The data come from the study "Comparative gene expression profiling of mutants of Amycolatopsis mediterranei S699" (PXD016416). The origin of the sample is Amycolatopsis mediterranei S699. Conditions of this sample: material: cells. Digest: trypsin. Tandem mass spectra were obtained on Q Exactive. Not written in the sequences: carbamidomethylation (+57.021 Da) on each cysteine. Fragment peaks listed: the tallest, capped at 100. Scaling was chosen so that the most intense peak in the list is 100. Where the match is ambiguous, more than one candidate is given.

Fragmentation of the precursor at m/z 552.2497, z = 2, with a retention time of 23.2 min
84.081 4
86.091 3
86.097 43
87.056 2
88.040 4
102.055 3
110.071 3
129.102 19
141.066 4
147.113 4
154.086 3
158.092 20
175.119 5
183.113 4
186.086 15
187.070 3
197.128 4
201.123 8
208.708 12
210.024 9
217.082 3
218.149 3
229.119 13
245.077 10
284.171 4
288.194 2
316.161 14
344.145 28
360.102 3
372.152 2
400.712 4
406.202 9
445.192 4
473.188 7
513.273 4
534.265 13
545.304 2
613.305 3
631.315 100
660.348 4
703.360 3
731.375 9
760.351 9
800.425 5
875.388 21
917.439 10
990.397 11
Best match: LDDEPGAGSSR
Confidence: 0.99
Modifications: none; Chemical formula: C43H70N14O20; Calculated monoisotopic mass: 1102.4891 Da; Precursor mass error: -3.8 ppm; Intensity explained: 73%; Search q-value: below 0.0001; Neutral mass: 1102.485 Da; Residues the ladder does not order: G6-A7, G8-S10
Peak labels: 86.097 = imm. L/I; 88.040 = imm. D; 102.055 = imm. E; 158.092 = y1-NH3; 175.119 = y1; 186.086 = int. GAG; 201.123 = a2; 217.082 = int. DE-CO; 229.119 = b2; 245.077 = int. DE; 316.161 = y7++; 344.145 = b3; 360.102 = int. DDE; 406.202 = y4; 445.192 = a4; 473.188 = b4; 534.265 = y6; 613.305 = y7-H2O; 631.315 = y7; 760.351 = y8; 875.388 = y9; 990.397 = y10